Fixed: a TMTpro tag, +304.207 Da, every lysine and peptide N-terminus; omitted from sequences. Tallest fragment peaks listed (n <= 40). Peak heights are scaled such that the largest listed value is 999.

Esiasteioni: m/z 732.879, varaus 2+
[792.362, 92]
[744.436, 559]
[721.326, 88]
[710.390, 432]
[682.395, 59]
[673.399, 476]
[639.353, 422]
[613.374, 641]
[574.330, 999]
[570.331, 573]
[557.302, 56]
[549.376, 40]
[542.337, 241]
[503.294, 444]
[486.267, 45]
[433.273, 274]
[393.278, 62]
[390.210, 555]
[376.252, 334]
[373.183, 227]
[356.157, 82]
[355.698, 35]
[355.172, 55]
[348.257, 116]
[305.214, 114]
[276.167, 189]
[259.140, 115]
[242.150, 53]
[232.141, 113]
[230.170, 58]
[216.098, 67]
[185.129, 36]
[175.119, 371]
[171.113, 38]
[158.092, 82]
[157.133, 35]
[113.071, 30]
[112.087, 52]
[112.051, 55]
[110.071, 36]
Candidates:
  AGHC[Trioxidation]AVAINTR: fairly high, 90%
Molecular formula: C53[13C]7H102N18[15N]2O20S
Calculated mass: 1463.7476 Da
Share of listed intensity explained: 75%
Bonds covered: 10 of 10
Protein: Host cell factor 1 (HCFC1, P51610)
Taxon: Homo sapiens
Measured neutral mass: 1463.743 Da
Interpreted peaks: 110.071 (immonium H), 112.087 (immonium R-NH3), 157.133 (internal-AI-CO), 158.092 (y1-NH3), 171.113 (internal-AV), 175.119 (y1), 185.129 (internal-AI), 216.098 (internal-NT), 242.150 (internal-AVA), 259.140 (y2-NH3), 276.167 (y2), 305.214 (whole tag), 348.257 (a1), 373.183 (y3-NH3), 376.252 (b1), 390.210 (y3), 433.273 (b2), 486.267 (y4-NH3), 503.294 (y4), 542.337 (a3), 557.302 (y5-NH3), 570.331 (b3), 574.330 (y5), 673.399 (y6), 721.326 (b4), 744.436 (y7), 792.362 (b5)

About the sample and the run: organism=Homo sapiens. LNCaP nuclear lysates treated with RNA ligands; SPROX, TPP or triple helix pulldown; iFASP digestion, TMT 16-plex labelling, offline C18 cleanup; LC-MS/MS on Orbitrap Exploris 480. Proteins were subjected to digestion with trypsin. Fragmentation by HCD; spectra measured on Orbitrap Exploris 480.